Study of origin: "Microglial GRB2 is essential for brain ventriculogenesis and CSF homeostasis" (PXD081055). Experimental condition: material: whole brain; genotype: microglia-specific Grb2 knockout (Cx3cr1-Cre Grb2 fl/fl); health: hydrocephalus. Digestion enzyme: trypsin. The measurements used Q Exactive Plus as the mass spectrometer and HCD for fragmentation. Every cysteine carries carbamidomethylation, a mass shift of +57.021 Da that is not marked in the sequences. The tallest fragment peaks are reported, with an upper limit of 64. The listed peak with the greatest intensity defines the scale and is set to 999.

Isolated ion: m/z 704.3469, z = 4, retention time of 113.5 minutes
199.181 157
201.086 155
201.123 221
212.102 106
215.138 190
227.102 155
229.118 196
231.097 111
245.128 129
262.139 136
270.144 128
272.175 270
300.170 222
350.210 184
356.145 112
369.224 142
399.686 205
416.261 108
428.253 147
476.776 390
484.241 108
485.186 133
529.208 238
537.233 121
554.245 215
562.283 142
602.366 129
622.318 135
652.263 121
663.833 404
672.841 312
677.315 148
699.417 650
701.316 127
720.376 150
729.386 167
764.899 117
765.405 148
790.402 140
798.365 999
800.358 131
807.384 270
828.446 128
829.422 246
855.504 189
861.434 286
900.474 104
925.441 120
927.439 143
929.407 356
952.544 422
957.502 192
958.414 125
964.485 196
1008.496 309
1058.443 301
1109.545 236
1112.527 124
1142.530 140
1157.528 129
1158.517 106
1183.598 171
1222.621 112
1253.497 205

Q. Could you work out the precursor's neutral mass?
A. Using (m/z − 1.00728) × 4, the mass is 2813.358 Da.

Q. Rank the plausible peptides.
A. TADKNKLEGAGSATIAEVEMPFYEDK 0.90

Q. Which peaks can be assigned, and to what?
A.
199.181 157 ?
201.086 155 ?
201.123 221 ?
212.102 106 ?
215.138 190 ?
227.102 155 ?
229.118 196 ?
231.097 111 ?
245.128 129 ?
262.139 136 y2
270.144 128 ?
272.175 270 ?
300.170 222 ?
350.210 184 ?
356.145 112 ?
369.224 142 ?
399.686 205 y6++
416.261 108 ?
428.253 147 int KLEG
476.776 390 ?
484.241 108 ?
485.186 133 ?
529.208 238 ?
537.233 121 int PFYE
554.245 215 y4
562.283 142 ?
602.366 129 ?
622.318 135 b13++
652.263 121 int PFYED
663.833 404 b14-H2O++
672.841 312 b14++
677.315 148 ?
699.417 650 ?
701.316 127 y5
720.376 150 b15-H2O++
729.386 167 b15++
764.899 117 b16++
765.405 148 b16++ isotope
790.402 140 ?
798.365 999 y6
800.358 131 ?
807.384 270 ?
828.446 128 ?
829.422 246 b17++
855.504 189 ?
861.434 286 ?
900.474 104 b8
925.441 120 ?
927.439 143 ?
929.407 356 y7
952.544 422 ?
957.502 192 b9
958.414 125 ?
964.485 196 ?
1008.496 309 ?
1058.443 301 y8
1109.545 236 ?
1112.527 124 ?
1142.530 140 ?
1157.528 129 y9
1158.517 106 ?
1183.598 171 ?
1222.621 112 ?
1253.497 205 ?

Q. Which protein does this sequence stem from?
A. Microtubule-associated protein 2 (Map2, P20357), residues 539 to 564.

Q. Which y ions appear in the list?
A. y2, y4, y5, y6, y7, y8 and y9.